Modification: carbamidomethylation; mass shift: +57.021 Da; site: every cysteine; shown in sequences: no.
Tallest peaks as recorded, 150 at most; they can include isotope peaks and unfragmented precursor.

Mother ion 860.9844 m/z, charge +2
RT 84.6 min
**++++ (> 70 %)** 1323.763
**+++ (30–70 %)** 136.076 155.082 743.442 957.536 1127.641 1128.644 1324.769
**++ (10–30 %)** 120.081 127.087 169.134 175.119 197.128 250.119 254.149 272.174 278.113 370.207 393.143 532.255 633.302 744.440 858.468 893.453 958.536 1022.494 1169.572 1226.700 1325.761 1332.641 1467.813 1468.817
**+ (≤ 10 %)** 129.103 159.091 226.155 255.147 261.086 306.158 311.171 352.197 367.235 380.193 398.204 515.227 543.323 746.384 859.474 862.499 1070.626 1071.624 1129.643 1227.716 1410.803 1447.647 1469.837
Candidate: GPVGSPVGLVDSLASLPR - 0.99
Modifications: none
Molecular formula: C76H129N21O24
Theoretical neutral mass: 1719.9519 Da
Backbone bonds with an ion: 13 of 17
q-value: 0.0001
Residues whose order the peaks leave open: G1-P2, S12-L13, A14-L16
Explained peaks: 127.087: a2+ | 155.082: b2+ | 169.134: int PV-CO | 175.119: y1+ | 197.128: int PV | 226.155: a3+ | 254.149: b3+ | 255.147: y2-NH3+ | 272.174: y2+ | 311.171: b4+ | 367.235: int PVGL | 370.207: a5+ | 380.193: b5-H2O+ | 398.204: b5+ | 543.323: y5+ | 743.442: y7+ | 744.440: y7+ isotope | 858.468: y8+ | 859.474: y8+ isotope | 957.536: y9+ | 958.536: y9+ isotope | 1070.626: y10+ | 1071.624: y10+ isotope | 1127.641: y11+ | 1128.644: y11+ isotope | 1129.643: y11+ 2nd isotope | 1226.700: y12+ | 1323.763: y13+ | 1324.769: y13+ isotope | 1410.803: y14+ | 1467.813: y15+ | 1468.817: y15+ isotope

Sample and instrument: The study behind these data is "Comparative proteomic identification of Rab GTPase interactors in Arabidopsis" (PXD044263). Origin (species): Arabidopsis thaliana. Sample details: strain: Col-0; material: roots; treatment: naphthyl acetic acid; dose: 5 µM; time: 3 days after treatment (17 days growth); medium: 0.3x Murashige and Skoog, 1% sucrose, liquid; extract: anti-GFP co-immunoprecipitation of crosslinked microsomes. Digestion was done with trypsin. Instrument | Q Exactive.